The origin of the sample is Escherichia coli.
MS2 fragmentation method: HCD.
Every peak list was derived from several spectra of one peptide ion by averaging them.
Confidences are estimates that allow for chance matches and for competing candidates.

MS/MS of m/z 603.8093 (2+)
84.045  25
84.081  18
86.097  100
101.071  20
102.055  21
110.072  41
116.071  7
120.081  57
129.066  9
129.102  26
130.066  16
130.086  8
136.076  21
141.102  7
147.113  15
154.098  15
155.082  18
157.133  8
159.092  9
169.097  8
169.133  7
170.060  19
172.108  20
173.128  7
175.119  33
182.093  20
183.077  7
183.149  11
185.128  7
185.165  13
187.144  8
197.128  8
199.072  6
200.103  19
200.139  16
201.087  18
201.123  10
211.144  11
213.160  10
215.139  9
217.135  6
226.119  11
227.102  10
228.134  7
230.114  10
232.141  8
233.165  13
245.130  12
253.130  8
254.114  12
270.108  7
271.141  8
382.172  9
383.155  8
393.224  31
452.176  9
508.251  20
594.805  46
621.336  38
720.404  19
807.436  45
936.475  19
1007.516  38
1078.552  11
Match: QAAESVIDAFR (confidence 99%)
Modifications: none | Calculated monoisotopic mass: 1205.6041 Da | Matched intensity: 61% | Cleavages seen: 9 of 10 | Protein match: Ribosomal protein bS6--L-glutamate ligase (rimK, P0C0U4) | Residues: 158-168 | Residues whose order the peaks leave open: A9-F10
Annotated peaks:
175.119	y1 +R
393.224	y3 +AF
508.251	y4 +D
621.336	y5 +I
720.404	y6 +V
807.436	y7 +S
936.475	y8 +E
1007.516	y9 +A
1078.552	y10 +A
200.103	b2 +QA
271.141	b3 +A
182.093	b2-H2O
183.077	b2-NH3
253.130	b3-H2O
254.114	b3-NH3
382.172	b4-H2O
383.155	b4-NH3
101.071	a1
172.108	a2
594.805	precursor-H2O 2+
185.165	internal VI-CO
201.087	internal AE
213.160	internal VI
84.045	immonium E-H2O
86.097	immonium L/I
102.055	immonium E
120.081	immonium F